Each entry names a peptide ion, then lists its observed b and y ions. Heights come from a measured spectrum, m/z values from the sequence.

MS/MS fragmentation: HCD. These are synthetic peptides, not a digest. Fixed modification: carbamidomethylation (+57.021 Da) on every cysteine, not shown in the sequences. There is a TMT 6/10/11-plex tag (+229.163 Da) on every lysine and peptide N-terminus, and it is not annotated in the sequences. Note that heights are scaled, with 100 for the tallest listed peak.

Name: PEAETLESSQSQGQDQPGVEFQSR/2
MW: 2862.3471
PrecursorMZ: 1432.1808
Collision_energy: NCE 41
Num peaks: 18
175.119 24 y1
262.151 11 y2
390.210 8 y3
456.266 100 b2
527.303 45 b3
537.278 47 y4
656.345 84 b4
666.321 14 y5
757.393 56 b5
765.389 6 y6
822.410 13 y7
870.477 28 b6
919.463 58 y8
999.520 35 b7
1047.522 65 y9
1086.552 16 b8
1162.549 7 y10
1301.642 5 b10

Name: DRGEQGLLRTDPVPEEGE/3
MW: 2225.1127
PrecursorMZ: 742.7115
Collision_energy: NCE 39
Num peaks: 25
148.060 40 y1
205.082 35 y2
251.153 4 b2 2+
334.124 4 y3
344.185 10 b4 2+
345.197 18 b1
408.214 4 b5 2+
436.725 10 b6 2+
463.167 2 y4
493.267 15 b7 2+
501.298 4 b2
549.809 10 b8 2+
558.320 4 b3
560.220 19 y5
627.859 8 b9 2+
678.383 7 b10 2+
735.897 100 b11 2+
784.423 12 b12 2+
815.421 1 b5
833.957 8 b13 2+
872.442 2 b6
947.005 2 b15 2+
985.526 3 b7
1011.526 1 b16 2+
1098.610 2 b8

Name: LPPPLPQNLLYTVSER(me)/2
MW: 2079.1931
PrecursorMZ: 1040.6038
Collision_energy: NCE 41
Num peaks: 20
189.135 43 y1
318.177 5 y2
343.254 100 b1
440.307 18 b2
504.278 8 y4
605.325 15 y5
667.359 13 y11 2+
747.497 12 b5
768.389 29 y6
772.428 2 y13 2+
820.954 34 y14 2+
881.473 27 y7
994.557 12 y8
1108.600 22 y9
1236.658 10 y10
1333.711 72 y11
1446.795 9 y12
1543.848 27 y13
1640.901 13 y14
1737.953 23 y15

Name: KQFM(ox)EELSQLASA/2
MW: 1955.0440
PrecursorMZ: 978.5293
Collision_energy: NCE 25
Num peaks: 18
177.087 2 y2
361.208 2 y4
489.267 2 y5
576.299 1 y6
587.428 2 b1
634.341 5 b6 2+
690.883 9 b7 2+
734.400 9 b8 2+
798.429 52 b9 2+
854.971 90 b10 2+
862.555 1 b3
890.489 100 b11 2+
934.005 43 b12 2+
1009.591 1 b4
1267.676 2 b6
1380.760 4 b7
1467.792 3 b8
1595.850 1 b9

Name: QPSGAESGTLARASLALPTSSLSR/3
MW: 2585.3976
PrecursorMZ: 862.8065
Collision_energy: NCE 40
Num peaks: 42
175.119 40 y1
262.151 7 y2
358.229 100 b1
374.203 1 y7 2+
375.235 4 y3
455.282 2 b2
462.267 5 y4
542.314 6 b3
549.299 7 y5
599.335 9 b4
650.347 6 y6
670.372 12 b5
679.891 2 y13 2+
692.873 5 b12 2+
715.410 4 y14 2+
728.391 2 b13 2+
747.400 48 y7
799.415 17 b6
822.476 2 y16 2+
828.449 11 b15 2+
850.986 6 y17 2+
860.484 16 y8
863.968 33 b16 2+
886.447 6 b7
894.502 24 y18 2+
920.510 26 b17 2+
931.521 21 y9
943.468 10 b8
959.024 4 y19 2+
994.542 4 y20 2+
1019.560 2 b19 2+
1023.053 8 y21 2+
1063.076 3 b20 2+
1066.569 14 y22 2+
1106.592 27 b21 2+
1115.095 96 y23 2+
1131.637 21 y11
1157.600 7 b10
1202.674 27 y12
1206.650 12 b23 2+
1228.637 5 b11
1455.775 6 b13

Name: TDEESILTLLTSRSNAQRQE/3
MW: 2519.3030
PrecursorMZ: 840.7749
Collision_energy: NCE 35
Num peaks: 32
148.060 6 y1
276.119 10 y2
331.218 21 b1
432.220 14 y3
446.245 81 b2
538.266 7 y9 2+
575.287 27 b3
588.789 9 y10 2+
631.316 13 y5
645.331 9 y11 2+
701.873 7 y12 2+
704.330 37 b4
745.359 14 y6
752.397 11 y13 2+
791.362 100 b5
808.939 11 y14 2+
832.391 44 y7
844.967 23 b13 2+
865.481 11 y15 2+
888.483 11 b14 2+
904.446 90 b6
908.997 41 y16 2+
945.505 17 b15 2+
973.519 34 y17 2+
981.023 13 b16 2+
1017.530 39 b7
1038.040 73 y18 2+
1045.052 23 b17 2+
1075.524 4 y9
1095.553 33 y19 2+
1118.578 29 b8
1231.662 6 b9